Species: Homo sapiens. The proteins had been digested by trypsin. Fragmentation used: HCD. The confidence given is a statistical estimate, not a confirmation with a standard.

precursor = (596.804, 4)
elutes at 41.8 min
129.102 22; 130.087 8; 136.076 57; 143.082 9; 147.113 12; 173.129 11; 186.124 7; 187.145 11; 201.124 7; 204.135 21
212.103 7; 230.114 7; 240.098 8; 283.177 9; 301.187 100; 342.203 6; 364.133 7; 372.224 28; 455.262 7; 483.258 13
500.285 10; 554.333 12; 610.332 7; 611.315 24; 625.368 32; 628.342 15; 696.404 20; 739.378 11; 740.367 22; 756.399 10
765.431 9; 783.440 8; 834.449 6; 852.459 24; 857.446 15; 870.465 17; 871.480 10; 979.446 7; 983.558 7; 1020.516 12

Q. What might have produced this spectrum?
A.
* KPQTVAASSIYSMYTQQQAPGK (confidence 99%)

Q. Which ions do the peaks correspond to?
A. 129.102 -> y(1)-H2O; 130.087 -> y(1)-NH3; 136.076 -> immonium Y; 143.082 -> AA internal; 147.113 -> y(1); 173.129 -> TV-CO internal; 186.124 -> y(2)-H2O; 201.124 -> TV internal; 204.135 -> y(2); 212.103 -> QT-H2O internal; 230.114 -> QT internal; 283.177 -> y(3)-H2O; 301.187 -> y(3); 372.224 -> y(4); 455.262 -> b(4); 483.258 -> y(5)-NH3; 500.285 -> y(5); 554.333 -> b(5); 611.315 -> y(6)-NH3; 625.368 -> b(6); 628.342 -> y(6); 696.404 -> b(7); 739.378 -> y(7)-NH3; 756.399 -> y(7); 765.431 -> b(8)-H2O; 783.440 -> b(8); 852.459 -> b(9)-H2O; 857.446 -> y(8); 870.465 -> b(9); 983.558 -> b(10); 1020.516 -> y(9)